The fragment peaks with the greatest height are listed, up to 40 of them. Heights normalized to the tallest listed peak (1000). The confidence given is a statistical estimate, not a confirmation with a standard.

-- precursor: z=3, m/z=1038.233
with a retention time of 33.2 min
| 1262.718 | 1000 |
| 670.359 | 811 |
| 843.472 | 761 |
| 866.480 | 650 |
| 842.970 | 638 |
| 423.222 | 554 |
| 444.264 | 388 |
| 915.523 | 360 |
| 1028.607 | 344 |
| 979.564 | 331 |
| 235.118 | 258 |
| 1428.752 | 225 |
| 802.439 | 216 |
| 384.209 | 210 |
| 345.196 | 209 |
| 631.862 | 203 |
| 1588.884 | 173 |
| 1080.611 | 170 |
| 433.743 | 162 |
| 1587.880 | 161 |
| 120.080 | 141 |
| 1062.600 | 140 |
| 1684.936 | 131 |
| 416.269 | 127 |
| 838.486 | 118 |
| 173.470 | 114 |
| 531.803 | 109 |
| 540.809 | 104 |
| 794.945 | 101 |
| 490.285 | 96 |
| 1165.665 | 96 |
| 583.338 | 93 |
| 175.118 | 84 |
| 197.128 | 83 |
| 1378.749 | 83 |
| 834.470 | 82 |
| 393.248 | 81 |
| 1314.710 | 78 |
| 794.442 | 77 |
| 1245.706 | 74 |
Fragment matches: 175.118 [y1 +R]; 802.439 [y7]; 915.523 [y8 +L]; 1028.607 [y9 +L]; 1165.665 [y10 +H]; 583.338 [y10(2+)]; 1262.718 [y11 +P]; 631.862 [y11(2+)]; 1587.880 [y14 +PLD]; 794.442 [y14(2+)]; 1684.936 [y15 +P]; 842.970 [y15(2+)]; 345.196 [b1 +[TMT6plex]-D]; 444.264 [b2 +V]; 670.359 [b4 +PE]; 866.480 [b6 +PV]; 979.564 [b7 +L]; 1080.611 [b8 +T]; 1314.710 [b10 +FS]; 1428.752 [b11 +N]; 1062.600 [b8-18]; 416.269 [a2]; 838.486 [a6]; 197.128 [int(VP)]; 235.118 [int(PH)]; 423.222 [int(VPEP)]; 120.080 [imm. F]; 794.945 [y14(2+) 13C]; 843.472 [y15(2+) 13C]; 1588.884 [y14 13C]
Interpretation: [TMT6plex]-DVPEPVLTFSNPPLDPHLLSNIELAR
Confidence: 0.99
Could also be: none in contention
Bonds covered: 15 of 25
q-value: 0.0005
From protein: ATP-dependent RNA helicase DED1 (CTHT_0065070, G0SG53)
Location: 173-198

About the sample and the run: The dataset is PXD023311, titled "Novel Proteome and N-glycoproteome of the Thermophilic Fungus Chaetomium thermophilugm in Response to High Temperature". Source organism: Thermochaetoides thermophila. The sample: strain: CGMCC 3.17990; material: mycelium; medium: CCM medium; time: 3 days growth; temperature: 30, 50 and 55 °C mixed in one TMT set; fraction: 5. Digestion protease: trypsin. Run on Q Exactive Plus, fragmented with HCD.